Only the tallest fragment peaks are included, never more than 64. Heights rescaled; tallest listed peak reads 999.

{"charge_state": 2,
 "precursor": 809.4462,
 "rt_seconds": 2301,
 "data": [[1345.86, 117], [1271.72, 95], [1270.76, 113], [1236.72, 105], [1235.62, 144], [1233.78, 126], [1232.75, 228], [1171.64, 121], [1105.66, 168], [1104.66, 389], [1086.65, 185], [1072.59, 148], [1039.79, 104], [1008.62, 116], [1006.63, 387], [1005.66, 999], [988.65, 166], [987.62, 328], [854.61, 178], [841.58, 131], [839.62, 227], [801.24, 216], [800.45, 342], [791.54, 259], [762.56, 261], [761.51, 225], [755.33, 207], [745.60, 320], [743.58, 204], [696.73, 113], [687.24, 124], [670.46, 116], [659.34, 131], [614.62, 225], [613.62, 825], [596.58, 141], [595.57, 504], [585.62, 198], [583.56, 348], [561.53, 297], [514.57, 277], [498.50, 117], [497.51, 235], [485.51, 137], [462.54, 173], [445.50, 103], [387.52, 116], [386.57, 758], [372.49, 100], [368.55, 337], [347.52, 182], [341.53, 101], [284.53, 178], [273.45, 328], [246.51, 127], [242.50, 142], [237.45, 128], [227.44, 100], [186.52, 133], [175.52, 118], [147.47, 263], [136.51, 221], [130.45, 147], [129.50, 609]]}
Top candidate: SGKLKVPEW[Dioxidation]VDTVK
Chance of being right: 90%
Close rivals: none close
Mods: dioxidation on W9
Chemical formula: C73H120N18O23
Monoisotopic mass: 1616.8774 Da
From protein: Small ribosomal subunit protein eS19 (RPS19, P39019)
Location: 25-38
Species: Homo sapiens
Measured neutral mass: 1616.878 Da
Residues the ladder does not order: S1-K3, P7-E8
Ions assigned: 1005.66 [y8+], 613.62 [b6+], 386.57 [b4+], 595.57 [b6-H2O+], 1104.66 [y9+], 1006.63 [y8+ iso1], 800.45 [parent-H2O++], 368.55 [b4-H2O+], 273.45 [b3+], 561.53 [y5+], 514.57 [b5+], 147.47 [y1+], 762.56 [y6-NH3+], 497.51 [b5-NH3+], 1232.75 [y10+], 839.62 [b8+], 614.62 [b6+ iso1], 761.51 [y6-H2O+], 585.62 [a6+], 1086.65 [y9-H2O+], 347.52 [y3+], 462.54 [y4+], 1105.66 [y9+ iso1], 246.51 [y2+], 1233.78 [y10+ iso1], 687.24 [b12++], 1345.86 [y11+], 387.52 [b4+ iso1], 1039.79 [b9-H2O+], 445.50 [y4-NH3+]

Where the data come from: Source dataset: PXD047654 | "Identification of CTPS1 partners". The material is from Homo sapiens. Experimental condition: strain: HEK293T; material: cells; extract: GFP-Trap immunoprecipitate, on-bead tryptic digest. Peptides were produced with trypsin as the protease. Instrument used: Orbitrap Fusion. Fragmentation used: HCD. MS2 resolution: low (0.5 m/z tolerance).